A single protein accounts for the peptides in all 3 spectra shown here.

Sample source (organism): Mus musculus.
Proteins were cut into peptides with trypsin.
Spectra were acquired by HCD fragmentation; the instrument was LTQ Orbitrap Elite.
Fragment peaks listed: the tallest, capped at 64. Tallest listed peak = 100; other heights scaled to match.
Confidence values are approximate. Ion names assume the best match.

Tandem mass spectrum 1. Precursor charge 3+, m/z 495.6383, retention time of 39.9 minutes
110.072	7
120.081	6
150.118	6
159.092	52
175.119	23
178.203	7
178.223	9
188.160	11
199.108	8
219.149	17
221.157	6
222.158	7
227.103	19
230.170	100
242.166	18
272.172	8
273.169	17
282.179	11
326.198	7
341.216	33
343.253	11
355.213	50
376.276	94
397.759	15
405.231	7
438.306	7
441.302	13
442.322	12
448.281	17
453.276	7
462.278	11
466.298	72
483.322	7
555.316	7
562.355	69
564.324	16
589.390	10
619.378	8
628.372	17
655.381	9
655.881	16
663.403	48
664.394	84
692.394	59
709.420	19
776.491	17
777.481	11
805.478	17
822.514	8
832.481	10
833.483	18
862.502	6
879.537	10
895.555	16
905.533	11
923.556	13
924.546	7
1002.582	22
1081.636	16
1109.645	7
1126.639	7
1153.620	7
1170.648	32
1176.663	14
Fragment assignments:
y1 +K(+229.16)	376.276
y2 +W	562.355
y3 +T	663.403
y4 +L	776.491
y5 +E	905.533
y5++	453.276
y6 +P	1002.582
b2 +(+229.16)-PR	483.322
b2++	242.166
b4 +PE	709.420
b4++	355.213
b5 +L	822.514
b6 +T	923.556
b6++	462.278
b7 +W	1109.645
b7++	555.316
y2-NH3++	273.169
b2-NH3	466.298
b3-NH3++	282.179
b4-NH3	692.394
b5-NH3	805.478
a6	895.555
a7	1081.636
int. PE-CO	199.108
int. PE	227.103
Imm-W	159.092
intact tag	230.170
Rank 1: (+229.16)-PRPELTWK(+229.16) (confident)

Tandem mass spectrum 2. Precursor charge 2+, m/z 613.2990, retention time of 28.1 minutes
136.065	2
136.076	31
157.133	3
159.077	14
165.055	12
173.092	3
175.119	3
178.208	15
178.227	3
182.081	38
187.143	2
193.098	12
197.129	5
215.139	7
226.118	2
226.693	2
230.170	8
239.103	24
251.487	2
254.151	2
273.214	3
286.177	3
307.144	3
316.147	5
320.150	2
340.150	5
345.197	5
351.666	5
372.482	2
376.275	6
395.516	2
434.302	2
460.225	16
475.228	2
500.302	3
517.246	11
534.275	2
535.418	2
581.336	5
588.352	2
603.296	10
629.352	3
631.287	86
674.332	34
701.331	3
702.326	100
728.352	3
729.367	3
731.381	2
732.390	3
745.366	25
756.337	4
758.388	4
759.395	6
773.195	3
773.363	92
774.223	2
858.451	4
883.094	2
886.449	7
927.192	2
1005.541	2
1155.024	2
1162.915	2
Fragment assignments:
y1 +Y	182.081
y2 +G	239.103
y3 +T	340.150
b1 +(+229.16)-D	345.197
b2 +D	460.225
b3 +G	517.246
b4 +N	631.287
b5 +A	702.326
b6 +A	773.363
b7 +I	886.449
b6-NH3	756.337
a4	603.296
a5	674.332
a6	745.366
a7	858.451
int. TG	159.077
int. IT-CO	187.143
int. IT-H2O	197.129
int. IT	215.139
int. AIT	286.177
Imm-Y	136.076
intact tag	230.170
Rank 1: (+229.16)-DDGNAAITGY (confident)

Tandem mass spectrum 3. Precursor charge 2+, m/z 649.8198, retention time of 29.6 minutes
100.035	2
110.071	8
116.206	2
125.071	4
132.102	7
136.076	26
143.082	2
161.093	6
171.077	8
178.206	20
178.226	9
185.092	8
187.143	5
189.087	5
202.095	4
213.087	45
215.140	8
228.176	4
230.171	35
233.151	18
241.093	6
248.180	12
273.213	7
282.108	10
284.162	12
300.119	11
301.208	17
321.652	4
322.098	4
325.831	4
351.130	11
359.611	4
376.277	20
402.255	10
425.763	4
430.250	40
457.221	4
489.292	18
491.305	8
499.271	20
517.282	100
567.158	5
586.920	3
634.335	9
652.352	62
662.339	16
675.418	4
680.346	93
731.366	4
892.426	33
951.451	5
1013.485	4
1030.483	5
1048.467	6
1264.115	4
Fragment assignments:
y1 +L	132.102
y2 +T	233.151
b1 +(+229.16)-A	301.208
b2 +E	430.250
b3 +S	517.282
b4 +Y	680.346
b6 +PD	892.426
y2-H2O	215.140
b3-H2O	499.271
b4-H2O	662.339
a1	273.213
a2	402.255
a3	489.292
a4	652.352
int. ST-CO	161.093
int. ST-H2O	171.077
int. PD-CO	185.092
int. ST	189.087
int. PD	213.087
int. PDS-H2O	282.108
int. PDS	300.119
Imm-Y	136.076
intact tag	230.171
Rank 1: (+229.16)-AESYPDSSTL (confident)

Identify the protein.
Myosin-binding protein C, slow-type (Mybpc1, A0A571BEN1).

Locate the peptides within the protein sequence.
AESYPDSSTL (562-571), PRPELTWK (836-843), DDGNAAITGY (926-935).

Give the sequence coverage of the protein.
Sequence coverage is 2% (28 of 1139 residues).